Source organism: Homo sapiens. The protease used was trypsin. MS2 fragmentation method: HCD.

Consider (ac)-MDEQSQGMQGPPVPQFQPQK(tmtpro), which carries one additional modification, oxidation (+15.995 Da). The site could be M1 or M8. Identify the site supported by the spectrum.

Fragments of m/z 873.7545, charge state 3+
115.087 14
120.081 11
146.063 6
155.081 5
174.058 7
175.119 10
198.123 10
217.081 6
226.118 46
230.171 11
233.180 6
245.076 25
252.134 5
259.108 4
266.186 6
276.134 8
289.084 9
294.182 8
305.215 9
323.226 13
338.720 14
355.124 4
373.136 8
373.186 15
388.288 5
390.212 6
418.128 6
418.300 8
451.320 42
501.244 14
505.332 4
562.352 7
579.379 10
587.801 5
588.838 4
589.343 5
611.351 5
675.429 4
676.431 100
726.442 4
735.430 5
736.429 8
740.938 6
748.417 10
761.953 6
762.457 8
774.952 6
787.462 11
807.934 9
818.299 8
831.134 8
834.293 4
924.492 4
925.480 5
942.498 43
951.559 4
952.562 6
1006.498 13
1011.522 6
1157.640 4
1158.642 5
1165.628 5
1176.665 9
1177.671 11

The position is M8, as in (ac)-MDEQSQGM(ox)QGPPVPQFQPQK(tmtpro). The fragment evidence, b1 at 174.058, b2 at 289.084 and b7 at 818.299, agrees with M8 but not with M1.

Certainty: very high
Peak identities: 676.431 (y3); 451.320 (y1); 373.186 (internal PQF); 338.720 (y3++); 501.244 (internal PQFQ); 120.081 (imm(F)); 1177.671 (y7 iso1); 787.462 (y4-NH3); 579.379 (y2); 1176.665 (y7); 305.215 (cleaved tag); 289.084 (b2); 294.182 (internal PPV); 373.136 (internal DEQ); 818.299 (b7); 562.352 (y2-NH3); 174.058 (b1); 418.128 (b3); 146.063 (a1); 589.343 (y7++ iso1); 252.134 (internal GPP); 735.430 (y10++); 951.559 (y5); 355.124 (internal DEQ-H2O); 588.838 (y7++)